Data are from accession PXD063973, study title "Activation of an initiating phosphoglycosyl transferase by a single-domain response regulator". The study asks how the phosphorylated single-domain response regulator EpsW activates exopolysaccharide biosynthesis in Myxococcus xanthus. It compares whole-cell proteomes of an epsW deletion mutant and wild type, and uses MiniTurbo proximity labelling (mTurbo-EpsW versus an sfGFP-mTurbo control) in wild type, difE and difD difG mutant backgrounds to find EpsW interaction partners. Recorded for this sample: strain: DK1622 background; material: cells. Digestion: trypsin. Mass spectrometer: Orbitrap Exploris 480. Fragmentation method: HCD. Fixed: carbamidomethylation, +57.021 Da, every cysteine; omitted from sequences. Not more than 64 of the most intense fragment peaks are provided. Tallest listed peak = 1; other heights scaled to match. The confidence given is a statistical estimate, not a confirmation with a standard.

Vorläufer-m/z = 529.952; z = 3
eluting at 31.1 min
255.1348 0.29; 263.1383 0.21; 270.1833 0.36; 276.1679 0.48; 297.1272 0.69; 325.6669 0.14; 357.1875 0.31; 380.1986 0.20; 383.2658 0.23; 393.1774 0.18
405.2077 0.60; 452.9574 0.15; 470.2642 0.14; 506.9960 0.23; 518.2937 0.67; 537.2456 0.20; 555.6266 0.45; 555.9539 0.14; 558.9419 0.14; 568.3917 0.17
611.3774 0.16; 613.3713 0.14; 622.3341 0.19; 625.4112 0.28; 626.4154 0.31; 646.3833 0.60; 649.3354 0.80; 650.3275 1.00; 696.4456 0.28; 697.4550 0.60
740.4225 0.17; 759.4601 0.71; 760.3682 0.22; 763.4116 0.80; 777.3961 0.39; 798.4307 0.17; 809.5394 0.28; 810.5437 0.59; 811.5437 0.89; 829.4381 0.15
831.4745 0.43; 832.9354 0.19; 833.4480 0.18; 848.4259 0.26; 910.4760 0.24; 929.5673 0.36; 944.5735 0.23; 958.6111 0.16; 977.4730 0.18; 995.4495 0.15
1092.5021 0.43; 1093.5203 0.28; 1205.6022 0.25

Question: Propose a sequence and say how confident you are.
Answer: AVVLIDEAQMLETR (confident, 99%)

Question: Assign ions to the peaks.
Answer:
m/z 649.3354: y5
m/z 518.2937: y4
m/z 405.2077: y3
m/z 276.1679: y2
m/z 1092.5021: y9
m/z 777.3961: y6
m/z 270.1833: b3
m/z 848.4259: y7
m/z 1205.6022: y10
m/z 383.2658: b4
m/z 760.3682: y6-17
m/z 380.1986: y6-18^2+
m/z 977.4730: y8
m/z 740.4225: b7
m/z 611.3774: b6

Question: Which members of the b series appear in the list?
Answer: b3, b4, b6 and b7.

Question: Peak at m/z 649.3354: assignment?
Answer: m/z 649.3354 = y5; the last 5 residues (MLETR), charge 1+.